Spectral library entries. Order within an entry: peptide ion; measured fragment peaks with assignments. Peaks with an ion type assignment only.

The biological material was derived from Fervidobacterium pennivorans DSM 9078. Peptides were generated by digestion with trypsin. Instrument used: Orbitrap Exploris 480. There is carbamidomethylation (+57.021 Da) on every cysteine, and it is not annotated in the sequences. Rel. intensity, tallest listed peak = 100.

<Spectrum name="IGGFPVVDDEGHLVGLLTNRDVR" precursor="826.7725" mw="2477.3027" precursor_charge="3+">
<m_z>120.081 129.102 143.118 157.097 169.134 171.113 175.119 197.128 228.134 262.118 270.181 274.188 296.197 347.208 375.203 725.418 789.937 847.454 904.967 954.499 1004.036 1043.591 1044.055 1052.566 1068.494 1183.122</m_z>
<h>31 16 4 10 29 13 9 30 37 4 9 63 10 34 4 8 17 19 27 43 17 5 10 100 4 8</h>
<label>"F immonium" "int VG-CO" "a2" "int VG" "int PV-CO" "b2" "y1" "int PV" "b3" "int GGF" "int LVG" "y2" "int PVV" "a4" "b4" "y13++" "y14++" "y15++" "y16++" "y17++" "y18++" "y9" "y19-NH3++" "y19++" "b11-H2O" "y22++"</label>
</Spectrum>
Assignment confidence: confident, 99%

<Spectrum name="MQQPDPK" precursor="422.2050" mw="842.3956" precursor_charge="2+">
<m_z>129.102 130.086 147.113 226.155 243.080 244.166 260.106 371.140 388.165 456.245 566.296 584.304</m_z>
<h>100 14 31 9 5 57 15 2 6 6 4 2</h>
<label>"y1-H2O" "y1-NH3" "y1" "y2-H2O" "b2-NH3" "y2" "b2" "b3-NH3" "b3" "y4" "y5-H2O" "y5"</label>
</Spectrum>
Assignment confidence: confident, 99%

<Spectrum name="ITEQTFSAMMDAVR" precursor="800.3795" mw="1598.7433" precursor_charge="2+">
<m_z>120.081 175.119 187.144 197.128 215.139 326.171 336.155 341.143 345.224 359.154 591.292 722.331 793.369 880.400 1027.468 1128.517 1239.552 1256.571 1385.621</m_z>
<h>100 21 21 34 27 17 19 11 25 11 13 25 34 84 73 68 13 22 18</h>
<label>"F immonium" "y1" "a2" "b2-H2O" "b2" "b3-H2O" "int TFS" "int TEQ-H2O" "y3" "int TEQ" "y5" "y6" "y7" "y8" "y9" "y10" "y11-NH3" "y11" "y12"</label>
</Spectrum>
Assignment confidence: confident, 99%